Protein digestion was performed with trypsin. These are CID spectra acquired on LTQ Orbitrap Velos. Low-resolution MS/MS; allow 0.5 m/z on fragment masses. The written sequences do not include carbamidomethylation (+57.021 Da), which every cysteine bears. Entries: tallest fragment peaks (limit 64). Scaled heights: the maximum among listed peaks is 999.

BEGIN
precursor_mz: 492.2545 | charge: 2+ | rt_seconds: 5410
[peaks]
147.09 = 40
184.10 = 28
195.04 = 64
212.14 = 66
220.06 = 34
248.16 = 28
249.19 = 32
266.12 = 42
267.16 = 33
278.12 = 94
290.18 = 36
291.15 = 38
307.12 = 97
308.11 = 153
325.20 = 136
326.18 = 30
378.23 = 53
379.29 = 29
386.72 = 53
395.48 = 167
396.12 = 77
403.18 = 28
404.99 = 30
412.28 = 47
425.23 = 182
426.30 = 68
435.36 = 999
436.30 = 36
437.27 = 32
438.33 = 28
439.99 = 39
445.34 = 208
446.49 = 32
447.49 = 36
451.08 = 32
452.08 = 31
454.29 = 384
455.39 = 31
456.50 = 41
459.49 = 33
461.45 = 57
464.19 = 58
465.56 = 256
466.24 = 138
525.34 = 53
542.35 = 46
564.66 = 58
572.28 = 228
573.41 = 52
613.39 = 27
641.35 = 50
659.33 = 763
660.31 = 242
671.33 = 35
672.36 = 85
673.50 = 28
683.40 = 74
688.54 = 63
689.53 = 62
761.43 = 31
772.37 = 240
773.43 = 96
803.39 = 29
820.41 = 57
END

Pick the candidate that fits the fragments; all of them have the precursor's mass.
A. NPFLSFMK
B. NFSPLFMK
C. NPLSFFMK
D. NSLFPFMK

Selected: C, NPLSFFMK.

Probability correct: 0.99
Ions assigned: 147.09: y1, 184.10: a2, 195.04: b2-NH3, 212.14: b2, 278.12: y2, 307.12: b3-H2O, 308.11: b3-NH3, 325.20: b3, 412.28: b4, 425.23: y3, 426.30: y3 iso1, 435.36: y7++, 542.35: b5-NH3, 572.28: y4, 573.41: y4 iso1, 641.35: y5-H2O, 659.33: y5, 660.31: y5 iso1, 772.37: y6, 773.43: y6 iso1, 820.41: b7-NH3